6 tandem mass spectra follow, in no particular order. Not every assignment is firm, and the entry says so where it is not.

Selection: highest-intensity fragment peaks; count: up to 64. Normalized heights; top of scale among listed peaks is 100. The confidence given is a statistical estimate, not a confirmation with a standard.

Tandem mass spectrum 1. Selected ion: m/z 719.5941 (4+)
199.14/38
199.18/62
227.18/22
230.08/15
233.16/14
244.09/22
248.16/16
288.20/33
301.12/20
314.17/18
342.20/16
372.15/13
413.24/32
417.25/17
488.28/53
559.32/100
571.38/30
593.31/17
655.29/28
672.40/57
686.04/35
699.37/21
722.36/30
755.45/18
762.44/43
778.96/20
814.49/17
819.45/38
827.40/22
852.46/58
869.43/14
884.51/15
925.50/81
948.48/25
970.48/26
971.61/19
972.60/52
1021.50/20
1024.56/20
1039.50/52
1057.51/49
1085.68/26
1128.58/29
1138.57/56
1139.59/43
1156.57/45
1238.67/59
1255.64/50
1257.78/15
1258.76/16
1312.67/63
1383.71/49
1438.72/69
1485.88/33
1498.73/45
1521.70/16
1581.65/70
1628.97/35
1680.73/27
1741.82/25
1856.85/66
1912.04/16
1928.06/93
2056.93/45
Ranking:
1) ALDREHFTSVVGADQDDAEM(+15.99)LAAELR (99%)
Modifications: oxidation on M20 | Precursor mass error: +0.7 ppm
Annotated peaks: 199.14 int(VV), 244.09 int(DQ), 288.20 y(2), 314.17 int(AEL), 372.15 int(GADQ), 417.25 y(3), 488.28 y(4), 559.32 y(5), 672.40 y(6), 722.36 b(6), 869.43 b(7), 948.48 y(8), 970.48 b(8), 1039.50 b(9)-H2O, 1057.51 b(9), 1128.58 a(10), 1138.57 b(10)-H2O, 1156.57 b(10), 1255.64 b(11), 1312.67 b(12), 1383.71 b(13), 1498.73 b(14), 1741.82 b(16), 1856.85 b(17), 2056.93 b(19)

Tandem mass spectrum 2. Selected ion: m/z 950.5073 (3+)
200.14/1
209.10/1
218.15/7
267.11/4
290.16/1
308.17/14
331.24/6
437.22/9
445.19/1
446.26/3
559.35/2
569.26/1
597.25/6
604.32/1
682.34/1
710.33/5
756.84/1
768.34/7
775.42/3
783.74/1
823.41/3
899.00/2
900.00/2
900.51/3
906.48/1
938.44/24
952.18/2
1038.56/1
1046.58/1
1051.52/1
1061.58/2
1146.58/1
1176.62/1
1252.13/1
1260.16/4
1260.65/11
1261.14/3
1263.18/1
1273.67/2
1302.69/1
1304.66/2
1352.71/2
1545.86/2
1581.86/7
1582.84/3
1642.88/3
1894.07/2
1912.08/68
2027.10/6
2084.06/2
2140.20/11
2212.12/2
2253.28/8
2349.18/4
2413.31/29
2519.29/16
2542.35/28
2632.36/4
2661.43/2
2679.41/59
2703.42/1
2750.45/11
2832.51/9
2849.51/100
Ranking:
1) VAHEC(+57.02)ILDIRPLKEETGISELDIAK (99%)
Modifications: carbamidomethylation on C5 | Precursor mass error: -0.1 ppm
Annotated peaks: 200.14 y(2)-H2O, 209.10 int(AH), 218.15 y(2), 267.11 int(HE), 290.16 b(3)-H2O, 308.17 b(3), 331.24 y(3), 437.22 b(4), 445.19 int(SELD), 446.26 y(4), 559.35 y(5), 597.25 b(5), 604.32 b(10)++, 682.34 a(6), 710.33 b(6), 775.42 y(7), 823.41 b(7), 900.00 y(16)++, 900.51 y(16)++ 13C, 938.44 b(8), 1046.58 y(10), 1051.52 b(9), 1260.16 b(22)++, 1260.65 b(22)++ 13C, 1263.18 y(22)-NH3++, 1545.86 b(13), 1894.07 y(17)-H2O, 1912.08 y(17), 2027.10 y(18), 2140.20 y(19), 2253.28 y(20), 2413.31 y(21), 2519.29 b(22), 2542.35 y(22), 2632.36 b(23), 2679.41 y(23), 2703.42 b(24), 2750.45 y(24), 2849.51 p

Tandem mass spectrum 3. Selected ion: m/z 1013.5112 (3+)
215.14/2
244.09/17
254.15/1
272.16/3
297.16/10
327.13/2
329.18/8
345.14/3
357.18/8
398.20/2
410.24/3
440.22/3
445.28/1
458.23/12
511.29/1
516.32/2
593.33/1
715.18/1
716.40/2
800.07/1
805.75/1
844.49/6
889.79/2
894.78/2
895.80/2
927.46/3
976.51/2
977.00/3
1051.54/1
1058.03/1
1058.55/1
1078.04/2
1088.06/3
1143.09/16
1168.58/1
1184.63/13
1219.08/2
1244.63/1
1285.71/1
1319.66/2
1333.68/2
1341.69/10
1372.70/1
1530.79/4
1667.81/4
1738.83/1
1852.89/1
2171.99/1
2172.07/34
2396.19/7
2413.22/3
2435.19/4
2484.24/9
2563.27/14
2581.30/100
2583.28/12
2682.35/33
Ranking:
1) DAGITPAQIGYVNAHGTSTPAGDKAEAQAVK (99%)
Modifications: none | Precursor mass error: +0.4 ppm
Annotated peaks: 215.14 int(IT), 244.09 b(3), 254.15 int(GIT-H2O), 272.16 int(GIT), 297.16 int(PAQ), 329.18 a(4), 357.18 b(4), 398.20 int(TPAQ), 410.24 int(PAQI), 440.22 b(5)-H2O, 445.28 y(4), 458.23 b(5), 516.32 y(5), 716.40 y(7), 844.49 y(8), 976.51 y(20)++, 977.00 y(20)++ 13C, 1058.03 y(21)++, 1078.04 y(22)-NH3++, 1143.09 y(23)++, 1168.58 b(12)-H2O, 1184.63 y(12), 1341.69 y(27)++, 1372.70 y(14), 1530.79 y(16), 1667.81 y(17), 1852.89 y(19), 2172.07 y(22), 2396.19 y(24)-NH3, 2413.22 y(24), 2484.24 y(25), 2563.27 y(26)-H2O, 2581.30 y(26), 2682.35 y(27)

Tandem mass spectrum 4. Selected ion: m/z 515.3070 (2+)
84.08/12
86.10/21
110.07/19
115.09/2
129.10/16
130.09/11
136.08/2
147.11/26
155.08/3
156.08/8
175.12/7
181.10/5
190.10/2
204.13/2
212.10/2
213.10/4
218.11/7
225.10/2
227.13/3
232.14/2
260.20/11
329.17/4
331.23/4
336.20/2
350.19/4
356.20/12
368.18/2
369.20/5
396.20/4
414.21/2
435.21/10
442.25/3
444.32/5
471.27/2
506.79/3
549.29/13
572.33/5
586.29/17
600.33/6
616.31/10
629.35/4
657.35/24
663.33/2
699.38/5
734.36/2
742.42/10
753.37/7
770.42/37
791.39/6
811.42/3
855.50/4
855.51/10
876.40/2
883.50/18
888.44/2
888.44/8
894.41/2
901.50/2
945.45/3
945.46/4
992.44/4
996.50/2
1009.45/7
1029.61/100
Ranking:
1) KRADDIALK (99%)
Modifications: none | Precursor mass error: +1.6 ppm
Annotated peaks: 84.08 imm. K-NH3, 86.10 imm. L/I, 129.10 y(1)-H2O, 130.09 y(1)-NH3, 147.11 y(1), 227.13 b(4)-H2O++, 260.20 y(2), 331.23 y(3), 350.19 b(6)++, 442.25 b(8)++, 444.32 y(4), 471.27 b(4), 506.79 p-NH3++, 586.29 b(5), 657.35 y(6)-NH3, 699.38 b(6), 742.42 a(7), 770.42 b(7), 855.51 a(8), 883.50 b(8), 901.50 y(8)

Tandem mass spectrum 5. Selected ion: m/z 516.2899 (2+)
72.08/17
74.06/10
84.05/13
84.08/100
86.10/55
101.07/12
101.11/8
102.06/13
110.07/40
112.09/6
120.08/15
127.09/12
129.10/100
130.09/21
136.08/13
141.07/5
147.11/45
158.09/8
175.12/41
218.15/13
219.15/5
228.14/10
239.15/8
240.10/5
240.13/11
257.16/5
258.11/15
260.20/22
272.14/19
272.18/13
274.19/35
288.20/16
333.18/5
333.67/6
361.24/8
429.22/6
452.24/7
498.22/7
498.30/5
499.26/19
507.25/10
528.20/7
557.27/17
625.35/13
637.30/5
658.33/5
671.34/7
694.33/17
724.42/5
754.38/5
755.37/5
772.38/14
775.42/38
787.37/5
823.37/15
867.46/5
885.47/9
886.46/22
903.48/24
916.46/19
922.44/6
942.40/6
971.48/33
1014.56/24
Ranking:
1) KQGDELTLK (50%)
2) KQGDELTIK (50%)
Annotated peaks for the leading candidate: 74.06 imm. T, 84.05 imm. E-H2O, 84.08 imm. K-NH3, 86.10 imm. L/I, 101.07 imm. Q, 101.11 a(1), 102.06 imm. E, 129.10 y(1)-H2O, 130.09 y(1)-NH3, 147.11 y(1), 239.15 b(2)-H2O, 240.13 b(2)-NH3, 257.16 b(2), 260.20 y(2), 361.24 y(3), 452.24 y(8)++, 671.34 b(6), 754.38 b(7)-H2O, 772.38 b(7), 775.42 y(7), 867.46 b(8)-H2O, 885.47 b(8), 886.46 y(8)-NH3, 903.48 y(8)

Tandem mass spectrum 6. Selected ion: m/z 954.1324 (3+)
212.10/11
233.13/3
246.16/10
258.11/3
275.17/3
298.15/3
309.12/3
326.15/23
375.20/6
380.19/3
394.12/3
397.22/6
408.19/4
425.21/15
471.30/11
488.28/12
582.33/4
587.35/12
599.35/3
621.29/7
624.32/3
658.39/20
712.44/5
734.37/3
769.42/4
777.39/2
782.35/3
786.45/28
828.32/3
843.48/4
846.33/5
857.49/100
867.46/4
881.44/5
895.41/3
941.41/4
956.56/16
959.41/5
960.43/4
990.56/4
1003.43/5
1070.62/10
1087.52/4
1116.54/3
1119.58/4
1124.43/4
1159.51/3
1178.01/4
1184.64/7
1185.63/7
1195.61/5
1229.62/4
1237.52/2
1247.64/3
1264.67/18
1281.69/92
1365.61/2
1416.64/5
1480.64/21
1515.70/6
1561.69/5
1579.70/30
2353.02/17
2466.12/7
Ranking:
1) ASYTM(+15.99)EFLKYDDVPNNVAQAVIEAR (99%)
Modifications: oxidation on M5 | Precursor mass error: +0.2 ppm
Annotated peaks: 212.10 int(PN), 246.16 y(2), 326.15 int(PNN), 375.20 y(3), 394.12 int(YDD), 425.21 int(VPNN), 488.28 y(4), 587.35 y(5), 658.39 y(6), 769.42 y(7)-NH3, 786.45 y(7), 828.32 b(7)-H2O, 846.33 b(7), 857.49 y(8), 941.41 b(8)-H2O, 956.56 y(9), 959.41 b(8), 1087.52 b(9), 1184.64 y(11), 1264.67 y(12)-NH3, 1281.69 y(12), 1365.61 b(11), 1416.64 b(12)-CH4SO, 1480.64 b(12), 1515.70 b(13)-CH4SO, 1561.69 b(13)-H2O, 1579.70 b(13)

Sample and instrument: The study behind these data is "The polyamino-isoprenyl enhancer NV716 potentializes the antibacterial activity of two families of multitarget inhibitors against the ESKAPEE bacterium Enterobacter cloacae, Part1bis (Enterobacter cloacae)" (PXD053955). The sample material stems from Enterobacter cloacae. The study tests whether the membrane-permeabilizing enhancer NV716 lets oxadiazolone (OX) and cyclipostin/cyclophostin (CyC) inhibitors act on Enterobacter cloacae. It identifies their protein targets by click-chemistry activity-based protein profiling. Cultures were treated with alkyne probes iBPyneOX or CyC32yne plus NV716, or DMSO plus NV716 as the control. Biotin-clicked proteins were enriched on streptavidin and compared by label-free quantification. Protein digestion was performed with trypsin. Note that the instrument was Q Exactive Plus. Peaks come from MaxQuant's processed lists, in which most multiply charged fragments are given as 1+.